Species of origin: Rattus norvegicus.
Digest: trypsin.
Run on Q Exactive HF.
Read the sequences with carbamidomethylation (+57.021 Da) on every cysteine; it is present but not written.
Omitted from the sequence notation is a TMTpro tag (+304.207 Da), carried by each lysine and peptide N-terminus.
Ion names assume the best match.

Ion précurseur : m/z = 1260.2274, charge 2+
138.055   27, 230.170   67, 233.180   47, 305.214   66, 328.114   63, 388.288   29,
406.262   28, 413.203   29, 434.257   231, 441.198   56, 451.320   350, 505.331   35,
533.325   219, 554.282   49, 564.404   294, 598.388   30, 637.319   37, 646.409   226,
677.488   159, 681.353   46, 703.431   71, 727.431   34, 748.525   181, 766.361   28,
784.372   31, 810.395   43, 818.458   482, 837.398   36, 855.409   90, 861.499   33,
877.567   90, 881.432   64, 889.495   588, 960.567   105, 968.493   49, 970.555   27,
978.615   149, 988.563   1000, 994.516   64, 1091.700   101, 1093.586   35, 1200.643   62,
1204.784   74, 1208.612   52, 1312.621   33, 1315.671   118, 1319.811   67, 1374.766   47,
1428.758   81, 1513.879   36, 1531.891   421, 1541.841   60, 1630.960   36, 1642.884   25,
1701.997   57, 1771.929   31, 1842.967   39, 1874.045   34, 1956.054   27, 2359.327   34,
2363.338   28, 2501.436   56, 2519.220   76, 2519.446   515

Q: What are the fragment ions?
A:
  451.320 y1
  564.404 y2
  677.488 y3
  748.525 y4
  877.567 y5
  978.615 y6
  1091.700 y7
  1204.784 y8
  1319.811 y9
  1531.891 y11
  1630.960 y12
  1701.997 y13
  1874.045 y15
  434.257 b1
  533.325 b2
  646.409 b3
  703.431 b4
  818.458 b5
  889.495 b6
  988.563 b7
  1200.643 b9
  1315.671 b10
  1428.758 b11
  1541.841 b12
  1642.884 b13
  1771.929 b14
  1842.967 b15
  1956.054 b16
  1513.879 y11-H2O
  970.555 b7-H2O
  406.262 a1
  505.331 a2
  861.499 a6
  960.567 a7
  2519.446 precursor
  328.114 int(PDD)
  441.198 int(PDDI)
  554.282 int(PDDIL)
  305.214 whole tag

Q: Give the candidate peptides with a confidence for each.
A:
  EVLGDAVPDDILTEAILK 0.99

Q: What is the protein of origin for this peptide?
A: HBS1-like protein (Hbs1l, Q6AXM7), residues 86 to 103; the same sequence is also encoded elsewhere (other genes: 1).

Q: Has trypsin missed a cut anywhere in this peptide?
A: Zero missed sites.

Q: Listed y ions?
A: y1, y2, y3, y4, y5, y6, y7, y8, y9, y11, y12, y13 and y15.